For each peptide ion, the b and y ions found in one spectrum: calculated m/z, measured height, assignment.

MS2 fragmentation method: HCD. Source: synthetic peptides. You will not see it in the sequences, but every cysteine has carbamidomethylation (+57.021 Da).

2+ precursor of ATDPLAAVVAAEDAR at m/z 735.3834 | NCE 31
173.0921 40 b2
175.1190 60 y1
246.1561 370 y2
288.1190 100 b3
361.1830 80 y3
385.1718 170 b4
490.2256 90 y4
498.2558 150 b5
561.2627 280 y5
569.2930 310 b6
591.8275 330 y12^2
632.2998 589 y6
640.3301 250 b7
649.3409 10 y13^2
731.3682 939 y7
739.3985 150 b8
830.4366 759 y8
838.4669 40 b9
901.4738 999 y9
909.5040 10 b10
972.5109 759 y10
1085.5950 130 y11
1182.6477 250 y12
1297.6747 70 y13

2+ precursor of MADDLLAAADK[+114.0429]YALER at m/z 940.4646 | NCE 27
175.1190 60 y1
203.0849 40 b2
304.1616 80 y2
318.1118 50 b3
417.2456 90 y3
433.1388 200 b4
488.2827 110 y4
546.2228 230 b5
575.7962 10 y9^2
611.3148 20 y10^2
651.3461 120 y5
659.3069 180 b6
667.8568 50 y11^2
724.3988 50 y12^2
730.3440 150 b7
781.9123 40 y13^2
801.3811 100 b8
839.4258 60 y14^2
872.4182 40 b9
874.9443 20 y15^2
893.4839 150 y6
987.4452 20 b10
1008.5109 310 y7
1079.5480 579 y8
1150.5851 789 y9
1221.6222 999 y10
1229.5830 30 b11
1334.7063 450 y11
1392.6464 30 b12
1447.7904 40 y12
1463.6835 20 b13
1576.7676 20 b14
1677.8442 20 y14

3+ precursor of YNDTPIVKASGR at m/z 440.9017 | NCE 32
175.1190 90 y1
232.1404 30 y2
259.6559 50 y5^2
278.1135 80 b2
309.1901 60 y6^2
319.1725 130 y3
365.7321 70 y7^2
390.2096 450 y4
393.1405 50 b3
414.2585 999 y8^2
464.7823 290 y9^2
494.1881 20 b4
518.3045 549 y5
522.2958 130 y10^2
579.3173 150 y11^2
617.3729 619 y6
730.4570 160 y7
827.5098 509 y8
928.5574 30 y9

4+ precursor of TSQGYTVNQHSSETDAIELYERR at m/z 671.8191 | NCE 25
166.1137 28 y2^2
189.0870 194 b2
317.1456 28 b3
374.1670 28 b4
525.2905 28 y8^2
537.2303 14 b5
569.2762 42 y14^3
633.3279 14 y10^2
649.9767 208 y16^3
682.9995 125 y17^3
716.6821 389 y18^3
741.3652 28 y12^2
771.0365 208 y19^3
784.8812 83 y13^2
790.0436 999 y20^3
832.7299 236 y21^3
853.4106 111 y14^2
861.7405 55 y22^3
917.4399 42 y15^2
974.4614 111 y16^2
1023.9956 42 y17^2
1074.5194 14 y18^2